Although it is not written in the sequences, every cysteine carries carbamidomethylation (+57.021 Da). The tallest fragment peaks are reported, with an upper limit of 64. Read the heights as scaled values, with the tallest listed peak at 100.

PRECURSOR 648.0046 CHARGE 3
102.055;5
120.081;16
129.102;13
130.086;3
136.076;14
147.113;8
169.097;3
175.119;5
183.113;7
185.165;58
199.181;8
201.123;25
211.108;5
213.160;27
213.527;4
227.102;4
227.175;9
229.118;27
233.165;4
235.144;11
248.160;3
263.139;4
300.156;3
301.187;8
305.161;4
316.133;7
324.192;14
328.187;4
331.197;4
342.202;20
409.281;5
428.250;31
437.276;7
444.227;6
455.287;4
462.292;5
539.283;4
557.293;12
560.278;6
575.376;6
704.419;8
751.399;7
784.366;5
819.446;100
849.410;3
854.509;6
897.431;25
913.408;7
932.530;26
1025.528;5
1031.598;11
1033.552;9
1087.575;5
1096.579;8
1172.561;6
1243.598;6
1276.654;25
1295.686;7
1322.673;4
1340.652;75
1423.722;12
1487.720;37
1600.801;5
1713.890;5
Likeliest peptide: EVLLFPAM(+15.99)KPQDEPPSK, very high
Modifications: oxidation on M8
Theoretical neutral mass: 1940.9918 Da
Mass error: +0.1 ppm
Matched intensity: 63%
Bond coverage: 12 of 16
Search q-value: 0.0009
Observed mass: 1940.992 Da
Residues whose order the peaks leave open: E1-V2, P10-D12, P15-S16
Explained peaks:
ion	m/z
a1	102.055
imm F	120.081
y1-H2O	129.102
y1-NH3	130.086
y1	147.113
int(PA)	169.097
int(VL-CO)	185.165
int(LL-CO)	199.181
a2	201.123
b2-H2O	211.108
int(VL)	213.160
int(EP)	227.102
int(LL)	227.175
b2	229.118
int(PAM(+15.99))	316.133
b3-H2O	324.192
y3	331.197
b3	342.202
y4	428.250
b4-H2O	437.276
int(PAM(+15.99)K)	444.227
b4	455.287
y5-H2O	539.283
y5	557.293
y8	897.431
y9	1025.528
y10	1172.561
y11	1243.598
y12-CH4SO	1276.654
y12	1340.652
y13-CH4SO	1423.722
y13	1487.720
y14	1600.801
y15	1713.890

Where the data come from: Source organism: Nicotiana benthamiana. Sample conditions: material: leaf; extract: streptavidin-enriched biotinylated proteins; treatment: biotin labelling; method: Q Exactive HF, top7; pooled peak list. Digested with trypsin. Processing: isotope clusters collapsed and converted to charge 1; other peaks left as measured.